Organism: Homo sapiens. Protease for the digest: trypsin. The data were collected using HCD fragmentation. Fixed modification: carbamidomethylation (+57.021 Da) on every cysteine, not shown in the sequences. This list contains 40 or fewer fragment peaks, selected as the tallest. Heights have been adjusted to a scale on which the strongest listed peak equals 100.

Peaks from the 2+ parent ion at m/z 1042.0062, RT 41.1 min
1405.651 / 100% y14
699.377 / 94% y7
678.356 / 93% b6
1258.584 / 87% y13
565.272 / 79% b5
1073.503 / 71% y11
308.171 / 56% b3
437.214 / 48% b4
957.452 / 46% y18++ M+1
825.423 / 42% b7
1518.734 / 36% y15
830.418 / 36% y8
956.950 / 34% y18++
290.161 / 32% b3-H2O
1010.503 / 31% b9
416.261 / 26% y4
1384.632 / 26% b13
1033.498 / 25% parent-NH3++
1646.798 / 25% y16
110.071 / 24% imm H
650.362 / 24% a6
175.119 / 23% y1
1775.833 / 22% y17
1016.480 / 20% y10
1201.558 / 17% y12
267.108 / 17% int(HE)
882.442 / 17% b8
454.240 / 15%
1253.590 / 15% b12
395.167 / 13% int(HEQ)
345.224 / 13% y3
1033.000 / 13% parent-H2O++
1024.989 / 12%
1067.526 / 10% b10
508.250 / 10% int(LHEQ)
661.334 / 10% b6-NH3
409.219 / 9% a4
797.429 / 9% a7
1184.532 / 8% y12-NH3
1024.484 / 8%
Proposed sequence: GLHEQIFGQGGEMPGEAAVR
How sure: 0.99
Chemical formula: C89H139N27O29S | Precursor error: +1.2 ppm | Bond coverage: 14 of 19 | Protein match: DNA polymerase subunit gamma-1 (POLG, P54098) | Residues: 82-101 | Organism: Homo sapiens | Precursor neutral mass: 2081.998 Da